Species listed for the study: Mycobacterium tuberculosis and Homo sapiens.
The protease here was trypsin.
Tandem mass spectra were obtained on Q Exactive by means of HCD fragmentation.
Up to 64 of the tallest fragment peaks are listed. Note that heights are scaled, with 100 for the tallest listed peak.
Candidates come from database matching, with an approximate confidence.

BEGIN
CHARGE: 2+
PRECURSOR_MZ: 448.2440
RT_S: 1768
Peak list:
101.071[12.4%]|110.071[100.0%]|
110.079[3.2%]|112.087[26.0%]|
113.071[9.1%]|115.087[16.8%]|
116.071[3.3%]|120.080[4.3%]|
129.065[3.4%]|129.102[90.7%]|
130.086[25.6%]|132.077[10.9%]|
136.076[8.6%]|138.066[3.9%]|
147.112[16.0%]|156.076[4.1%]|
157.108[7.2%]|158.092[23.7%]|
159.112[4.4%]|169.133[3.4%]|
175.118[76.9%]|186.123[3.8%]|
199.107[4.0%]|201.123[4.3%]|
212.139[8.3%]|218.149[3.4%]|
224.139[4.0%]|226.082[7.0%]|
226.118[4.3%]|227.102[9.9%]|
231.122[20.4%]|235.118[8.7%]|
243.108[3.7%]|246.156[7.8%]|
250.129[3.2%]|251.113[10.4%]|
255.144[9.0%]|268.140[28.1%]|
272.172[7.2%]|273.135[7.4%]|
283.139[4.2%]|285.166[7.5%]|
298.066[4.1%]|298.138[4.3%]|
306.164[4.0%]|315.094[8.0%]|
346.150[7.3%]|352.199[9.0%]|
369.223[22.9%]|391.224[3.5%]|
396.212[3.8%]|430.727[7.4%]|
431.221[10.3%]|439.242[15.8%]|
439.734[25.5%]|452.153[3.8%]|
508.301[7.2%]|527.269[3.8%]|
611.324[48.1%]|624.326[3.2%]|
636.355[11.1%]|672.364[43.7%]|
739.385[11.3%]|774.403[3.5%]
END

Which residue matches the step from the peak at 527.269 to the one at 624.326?
A gap of 97.057 fits proline (P), residue mass 97.053.

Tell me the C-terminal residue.
R (arginine).

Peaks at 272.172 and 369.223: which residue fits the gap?
gap=97.051; residue=proline (P); residue mass=97.053

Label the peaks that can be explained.
- 175.118: y1+
- 272.172: y2+
- 369.223: y3+
- 391.224: y6++
- 243.108: b2+
- 527.269: b4+
- 624.326: b5+
- 157.108: y1-H2O+
- 158.092: y1-NH3+
- 255.144: y2-NH3+
- 352.199: y3-NH3+
- 508.301: y4-NH3+
- 636.355: y5-NH3+
- 226.082: b2-NH3+
- 439.242: precursor-H2O++
- 439.734: precursor-NH3++
- 101.071: immonium Q
- 112.087: immonium R-NH3

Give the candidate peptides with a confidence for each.
NQQRPPR
ID confidence: almost certain, 98%

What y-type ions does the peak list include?
y1, y2, y3 and y6.

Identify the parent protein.
Proline-rich protein 4 (PRR4, Q16378, Homo sapiens), residues 90 to 96.